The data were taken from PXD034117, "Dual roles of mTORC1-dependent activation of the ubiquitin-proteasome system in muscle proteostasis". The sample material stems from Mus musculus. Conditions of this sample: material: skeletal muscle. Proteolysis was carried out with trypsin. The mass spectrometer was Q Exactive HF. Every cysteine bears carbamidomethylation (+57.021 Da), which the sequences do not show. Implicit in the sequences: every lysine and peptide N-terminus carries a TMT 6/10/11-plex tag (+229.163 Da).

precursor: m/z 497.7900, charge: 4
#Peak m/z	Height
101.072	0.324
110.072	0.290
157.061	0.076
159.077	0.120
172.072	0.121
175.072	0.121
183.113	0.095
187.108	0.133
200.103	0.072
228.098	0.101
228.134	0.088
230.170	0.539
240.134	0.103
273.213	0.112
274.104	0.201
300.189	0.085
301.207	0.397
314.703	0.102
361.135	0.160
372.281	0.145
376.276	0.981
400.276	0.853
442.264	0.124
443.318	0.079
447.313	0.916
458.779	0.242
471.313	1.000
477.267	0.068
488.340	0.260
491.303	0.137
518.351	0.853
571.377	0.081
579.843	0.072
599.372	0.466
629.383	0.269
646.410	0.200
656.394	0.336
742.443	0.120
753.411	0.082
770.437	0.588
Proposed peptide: AVAQGNLSSADVQAAK, 0.90
Chemical formula: C79[13C]8H148N22[15N]2O28
Monoisotopic mass: 1987.1104 Da
Mass error: +10.3 ppm
Cleavages seen: 10 of 15
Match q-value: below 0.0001
Protein match: Cytochrome b-c1 complex subunit 2, mitochondrial (Uqcrc2, Q9DB77)
Location: 360-375
Species: Mus musculus
Peak identities: 101.072 imm. Q; 157.061 internal SS-H2O; 159.077 internal SA; 172.072 internal GN; 175.072 internal SS; 200.103 internal AQ; 228.134 internal NL; 230.170 cleaved tag; 273.213 a1; 274.104 internal SAD; 301.207 b1; 361.135 internal SSAD; 372.281 a2; 376.276 y1; 400.276 b2; 443.318 a3; 447.313 y2; 471.313 b3; 518.351 y3; 571.377 a4; 599.372 b4; 629.383 y4-NH3; 646.410 y4; 656.394 b5; 742.443 a6; 753.411 b6-NH3; 770.437 b6